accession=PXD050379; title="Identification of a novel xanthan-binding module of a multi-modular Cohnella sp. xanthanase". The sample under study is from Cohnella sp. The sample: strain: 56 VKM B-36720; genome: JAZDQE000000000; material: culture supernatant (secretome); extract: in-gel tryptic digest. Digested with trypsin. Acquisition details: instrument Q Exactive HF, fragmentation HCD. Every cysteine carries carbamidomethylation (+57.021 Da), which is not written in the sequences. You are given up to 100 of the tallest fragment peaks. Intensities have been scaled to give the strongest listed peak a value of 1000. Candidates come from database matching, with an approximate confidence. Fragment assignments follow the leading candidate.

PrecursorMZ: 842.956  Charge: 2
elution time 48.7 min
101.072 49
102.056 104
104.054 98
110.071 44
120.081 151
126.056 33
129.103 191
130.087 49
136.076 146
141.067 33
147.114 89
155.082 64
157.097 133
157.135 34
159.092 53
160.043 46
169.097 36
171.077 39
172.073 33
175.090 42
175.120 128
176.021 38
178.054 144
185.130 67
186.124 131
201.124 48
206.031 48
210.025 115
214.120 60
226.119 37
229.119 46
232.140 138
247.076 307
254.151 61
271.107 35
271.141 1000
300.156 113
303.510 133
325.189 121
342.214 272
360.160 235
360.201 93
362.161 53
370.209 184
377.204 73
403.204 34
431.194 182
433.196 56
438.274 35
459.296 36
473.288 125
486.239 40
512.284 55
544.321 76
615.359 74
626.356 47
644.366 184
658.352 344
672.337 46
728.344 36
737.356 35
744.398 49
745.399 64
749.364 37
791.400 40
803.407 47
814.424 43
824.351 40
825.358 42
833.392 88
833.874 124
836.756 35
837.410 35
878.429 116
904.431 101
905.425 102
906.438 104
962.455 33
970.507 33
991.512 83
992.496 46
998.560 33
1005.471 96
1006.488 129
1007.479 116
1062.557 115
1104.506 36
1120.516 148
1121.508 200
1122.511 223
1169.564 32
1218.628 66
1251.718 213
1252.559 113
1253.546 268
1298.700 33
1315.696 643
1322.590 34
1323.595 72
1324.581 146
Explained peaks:
147.114 y1
377.204 y3
644.366 y6
791.400 y7
878.429 y8
991.512 y9
1062.557 y10
1218.628 y12
1315.696 y13
658.352 y13(2+)
157.097 b2
271.141 b3
370.209 b4
130.087 y1-NH3
626.356 y6-H2O
998.560 y10-CH4SO
129.103 a2
342.214 a4
254.151 int VPG
325.189 int PGVA
438.274 int PGVAI
102.056 immonium E
104.054 immonium M
First choice: GVNVPGVAISM(ox)PGLTEK, 50%; GVNVPGVAISM(ox)PGITEK, 50%
Neutral mass: 1683.897 Da